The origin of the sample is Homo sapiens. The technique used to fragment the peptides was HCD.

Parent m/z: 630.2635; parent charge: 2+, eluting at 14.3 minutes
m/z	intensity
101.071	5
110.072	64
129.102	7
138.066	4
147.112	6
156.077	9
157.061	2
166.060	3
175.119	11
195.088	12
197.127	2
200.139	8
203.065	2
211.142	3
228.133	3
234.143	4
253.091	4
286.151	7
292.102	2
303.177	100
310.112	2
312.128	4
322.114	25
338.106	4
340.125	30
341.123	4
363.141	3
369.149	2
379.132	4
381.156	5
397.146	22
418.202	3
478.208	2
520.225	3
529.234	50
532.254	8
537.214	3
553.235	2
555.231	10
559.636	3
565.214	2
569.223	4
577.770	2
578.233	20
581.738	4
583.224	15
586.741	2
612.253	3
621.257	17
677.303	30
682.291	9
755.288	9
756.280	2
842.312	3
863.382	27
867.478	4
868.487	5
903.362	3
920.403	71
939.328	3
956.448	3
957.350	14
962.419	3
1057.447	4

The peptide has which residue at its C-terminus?
R (arginine).

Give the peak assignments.
303.18  y2
920.40  y7
110.07  immonium H
529.23  y8(2+)
677.30  y5
340.13  b3
863.38  y6
322.11  b3-18
397.15  b4
578.23  y4
621.26  precursor-18(2+)
583.22  b5
957.35  b8
195.09  HG internal
175.12  y1
555.23  a5
682.29  b6
286.15  y2-17
101.07  immonium Q
253.09  DH internal
379.13  b4-18
1057.45  y8
312.13  a3
418.20  y3
520.23  y8-18(2+)
842.31  b7
939.33  b8-18
586.74  y9(2+)
203.07  b2
310.11  DHG internal
565.21  b5-18
369.15  a4

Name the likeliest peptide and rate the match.
SDHGWVC[+57.0215]DQR (confidence 99%)

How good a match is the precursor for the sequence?
The mass error is -2.0 ppm, as the calculated m/z is 630.2647.

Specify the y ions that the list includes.
y1, y2, y3, y4, y5, y6, y7, y8 and y9.

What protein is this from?
rRNA methyltransferase 3, mitochondrial (MRM3, Q9HC36), residues 303 to 312.